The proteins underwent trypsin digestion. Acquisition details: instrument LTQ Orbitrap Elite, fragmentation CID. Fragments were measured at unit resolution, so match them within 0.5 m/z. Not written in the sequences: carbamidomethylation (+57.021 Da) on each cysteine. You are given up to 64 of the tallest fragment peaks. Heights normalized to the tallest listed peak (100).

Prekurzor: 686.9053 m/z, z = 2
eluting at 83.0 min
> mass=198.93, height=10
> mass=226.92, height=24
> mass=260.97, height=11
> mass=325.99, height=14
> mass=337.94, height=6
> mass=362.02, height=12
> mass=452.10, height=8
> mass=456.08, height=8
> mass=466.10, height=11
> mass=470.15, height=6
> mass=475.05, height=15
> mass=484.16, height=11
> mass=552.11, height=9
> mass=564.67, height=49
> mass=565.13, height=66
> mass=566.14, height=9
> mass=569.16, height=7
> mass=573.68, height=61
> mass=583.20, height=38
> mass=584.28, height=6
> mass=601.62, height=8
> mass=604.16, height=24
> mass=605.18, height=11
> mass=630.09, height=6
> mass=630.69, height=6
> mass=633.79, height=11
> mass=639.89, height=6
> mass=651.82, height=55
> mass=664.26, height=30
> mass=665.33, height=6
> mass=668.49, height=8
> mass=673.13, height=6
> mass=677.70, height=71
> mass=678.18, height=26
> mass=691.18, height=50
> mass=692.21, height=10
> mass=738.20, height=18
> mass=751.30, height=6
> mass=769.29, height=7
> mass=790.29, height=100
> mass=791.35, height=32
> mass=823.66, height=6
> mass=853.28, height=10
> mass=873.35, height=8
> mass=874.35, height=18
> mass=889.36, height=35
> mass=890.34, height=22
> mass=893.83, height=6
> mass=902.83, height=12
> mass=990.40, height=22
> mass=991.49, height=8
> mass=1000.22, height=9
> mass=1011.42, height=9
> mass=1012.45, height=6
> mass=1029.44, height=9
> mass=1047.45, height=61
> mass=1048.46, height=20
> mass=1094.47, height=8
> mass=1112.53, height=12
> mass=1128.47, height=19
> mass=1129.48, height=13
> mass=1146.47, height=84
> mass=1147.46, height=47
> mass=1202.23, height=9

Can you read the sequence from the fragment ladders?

The neutral mass is 1371.796 Da for the 2+ precursor at m/z 686.9053.

y series read C-terminus first; origin at water plus a proton (19.018):
y 260.97: +241.95 = tentatively E + L/I, or K/Q + N, order unknown
y 362.02: +101.05 = T
y 475.05: +113.03 = L/I
y 604.16: +129.11 = E
y 691.18: +87.02 = S
y 790.29: +99.11 = V
y 889.36: +99.07 = V
y 990.40: +101.04 = T
y 1047.45: +57.05 = G
y 1146.47: +99.02 = V
MH+ - last y ion: 226.33 = tentatively E + P, or L/I + L/I, order unknown

With a proton (1.007) as the starting point, the b ladder from the N-terminus reads:
b2 226.92: +225.91 = tentatively E + P, or L/I + L/I, order unknown
b3 325.99: +99.07 = V
b5 484.16: +158.17 = tentatively A + S, or G + T, order unknown
b6 583.20: +99.04 = V
b 769.29: +186.09 = tentatively W, or A + D, or E + G, or S + V, order unknown
b 1011.42: +242.13 = tentatively E + L/I, or K/Q + N, order unknown
b 1112.53: +101.11 = T
Between the last b ion and the whole peptide (MH+ - H2O): 242.26 = tentatively E + L/I, or K/Q + N, order unknown

Sequence with mass gaps: (225.91 Da)VGTVVSELT(241.95 Da). I and L are not distinguished.

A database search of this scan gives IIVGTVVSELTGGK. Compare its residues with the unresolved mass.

225.91 = II (calculated 226.168)
241.95 = GGK (calculated 242.138)
Calculated mass 1371.797 Da; observed 1371.796 Da.

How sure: 99%
Peak annotations:
260.97 → y3
362.02 → y4
475.05 → y5
604.16 → y6
691.18 → y7
790.29 → y8
889.36 → y9
990.40 → y10
1047.45 → y11
1146.47 → y12
573.68 → y12(2+)
630.09 → y13(2+)
226.92 → b2
325.99 → b3
484.16 → b5
583.20 → b6
769.29 → b8
1011.42 → b10
1112.53 → b11
673.13 → y7-18
1029.44 → y11-18
1128.47 → y12-18
466.10 → b5-18
565.13 → b6-18
664.26 → b7-18
751.30 → b8-18
1094.47 → b11-18
198.93 → a2
456.08 → a5
677.70 → precursor-18(2+)
566.14 → b6-18+i
584.28 → b6+i
605.18 → y6+i
665.33 → b7-18+i
692.21 → y7+i
791.35 → y8+i
890.34 → y9+i
991.49 → y10+i
1012.45 → b10+i
1048.46 → y11+i
1147.46 → y12+i